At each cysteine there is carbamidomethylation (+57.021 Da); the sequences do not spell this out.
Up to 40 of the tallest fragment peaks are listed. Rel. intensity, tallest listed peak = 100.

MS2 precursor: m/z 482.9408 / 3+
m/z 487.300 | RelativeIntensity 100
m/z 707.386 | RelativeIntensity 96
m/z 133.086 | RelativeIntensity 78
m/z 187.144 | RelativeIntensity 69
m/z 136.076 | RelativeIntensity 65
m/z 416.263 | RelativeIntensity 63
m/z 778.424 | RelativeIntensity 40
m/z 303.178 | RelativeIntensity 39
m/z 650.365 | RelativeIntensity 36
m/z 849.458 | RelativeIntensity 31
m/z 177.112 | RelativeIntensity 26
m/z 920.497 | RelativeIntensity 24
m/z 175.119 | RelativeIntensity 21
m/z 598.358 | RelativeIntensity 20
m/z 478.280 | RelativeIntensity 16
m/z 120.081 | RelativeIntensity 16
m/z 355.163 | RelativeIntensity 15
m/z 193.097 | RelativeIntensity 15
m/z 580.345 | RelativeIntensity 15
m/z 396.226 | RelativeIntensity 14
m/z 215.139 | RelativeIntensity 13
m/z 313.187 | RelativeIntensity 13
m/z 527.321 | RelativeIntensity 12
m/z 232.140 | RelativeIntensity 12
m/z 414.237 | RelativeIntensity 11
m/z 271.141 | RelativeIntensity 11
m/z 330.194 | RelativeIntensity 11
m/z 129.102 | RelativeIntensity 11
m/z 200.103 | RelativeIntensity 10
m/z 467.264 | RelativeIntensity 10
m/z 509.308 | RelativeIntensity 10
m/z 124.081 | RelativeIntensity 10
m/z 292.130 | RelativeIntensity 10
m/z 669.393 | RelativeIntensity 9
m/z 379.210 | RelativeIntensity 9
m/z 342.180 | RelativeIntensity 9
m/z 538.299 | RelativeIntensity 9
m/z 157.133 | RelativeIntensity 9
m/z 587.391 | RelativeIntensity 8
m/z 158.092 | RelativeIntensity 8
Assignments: 175.119 [y1 +R] | 232.140 [y2 +G] | 303.178 [y3 +A] | 416.263 [y4 +L] | 487.300 [y5 +A] | 650.365 [y6 +Y] | 707.386 [y7 +G] | 778.424 [y8 +A] | 849.458 [y9 +A] | 920.497 [y10 +A] | 215.139 [b2 +TL] | 414.237 [b5 +AGA] | 527.321 [b6 +I] | 598.358 [b7 +A] | 669.393 [b8 +A] | 158.092 [y1-17] | 396.226 [b5-18] | 509.308 [b6-18] | 580.345 [b7-18] | 187.144 [a2] | 200.103 [int. AGA] | 271.141 [int. AAAG] | 292.130 [int. AGY] | 313.187 [int. LAGA] | 136.076 [imm Y]
Sequence: TLAGAIAAAGYALAGR (confidence 99%)
Mods: none
Chemical formula: C64H107N19O19
Theoretical neutral mass: 1445.7991 Da
Explained intensity: 75%
Bond coverage: 12 of 15
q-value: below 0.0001
Precursor neutral mass: 1445.801 Da

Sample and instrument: Organism(s): Mycobacterium tuberculosis H37Rv. The proteins underwent trypsin digestion. The experiment used Orbitrap Eclipse as its mass spectrometer.